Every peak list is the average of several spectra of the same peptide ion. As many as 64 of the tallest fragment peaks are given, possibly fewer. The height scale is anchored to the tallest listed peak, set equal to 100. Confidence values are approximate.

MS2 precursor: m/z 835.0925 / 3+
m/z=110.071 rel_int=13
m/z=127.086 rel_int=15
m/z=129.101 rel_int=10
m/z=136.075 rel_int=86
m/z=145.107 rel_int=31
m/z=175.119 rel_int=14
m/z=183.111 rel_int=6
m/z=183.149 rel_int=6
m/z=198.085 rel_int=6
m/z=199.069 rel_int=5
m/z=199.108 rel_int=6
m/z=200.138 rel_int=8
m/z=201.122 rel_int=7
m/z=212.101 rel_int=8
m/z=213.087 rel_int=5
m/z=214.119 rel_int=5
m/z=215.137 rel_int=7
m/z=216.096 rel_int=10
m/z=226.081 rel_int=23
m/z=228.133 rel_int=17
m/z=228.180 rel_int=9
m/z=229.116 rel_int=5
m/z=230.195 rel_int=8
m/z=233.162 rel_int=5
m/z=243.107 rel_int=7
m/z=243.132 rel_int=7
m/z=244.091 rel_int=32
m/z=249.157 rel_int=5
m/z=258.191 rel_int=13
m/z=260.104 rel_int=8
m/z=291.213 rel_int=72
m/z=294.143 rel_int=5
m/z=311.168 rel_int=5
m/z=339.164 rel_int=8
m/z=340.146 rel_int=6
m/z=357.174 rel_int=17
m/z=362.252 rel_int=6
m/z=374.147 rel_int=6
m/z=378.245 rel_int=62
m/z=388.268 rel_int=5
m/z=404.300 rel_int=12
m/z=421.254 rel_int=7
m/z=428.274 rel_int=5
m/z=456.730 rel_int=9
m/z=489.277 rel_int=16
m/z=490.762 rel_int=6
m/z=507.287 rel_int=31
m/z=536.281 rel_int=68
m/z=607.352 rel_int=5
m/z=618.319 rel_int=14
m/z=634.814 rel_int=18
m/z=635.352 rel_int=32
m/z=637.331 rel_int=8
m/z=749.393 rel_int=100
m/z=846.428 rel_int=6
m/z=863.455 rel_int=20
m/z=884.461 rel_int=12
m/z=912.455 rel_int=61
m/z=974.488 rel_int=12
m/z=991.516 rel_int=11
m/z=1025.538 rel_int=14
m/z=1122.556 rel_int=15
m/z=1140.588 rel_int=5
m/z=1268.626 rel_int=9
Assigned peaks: 291.21 y1, 378.25 y2, 507.29 y3, 863.46 y6, 991.52 y7, 1122.56 y8, 618.32 y9^2, 258.19 b1, 421.25 b2, 536.28 b3, 635.35 b4, 749.39 b5, 912.46 b6, 1025.54 b7, 1268.63 b9, 489.28 y3-18, 846.43 y6-17, 974.49 y7-17, 230.20 a1, 607.35 a4, 884.46 a6, 200.14 IN-28 internal, 214.12 VN internal, 215.14 EL-28 internal, 216.10 NE-28 internal, 226.08 NE-18 internal, 228.13 IN internal, 243.11 QN internal, 243.13 EL internal, 244.09 NE internal, 260.10 MQ internal, 339.16 INE-18 internal, 357.17 INE internal, 374.15 MQN internal, 136.08 Y immonium, 145.11 whole tag
Sequence: [+144.1021]-IYDVNYINELMQNLEESK[+144.1021], probability 99%
PTMs: an iTRAQ 4-plex tag on the N-terminus and an iTRAQ 4-plex tag on K18; Chemical formula: C105[13C]6H175N25[15N]2O36S; Backbone bonds with an ion: 14 of 17; Order not shown by the fragments: N8-E9, N13-E15

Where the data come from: Taxonomy: Plasmodium falciparum. Ion dissociation was performed by HCD.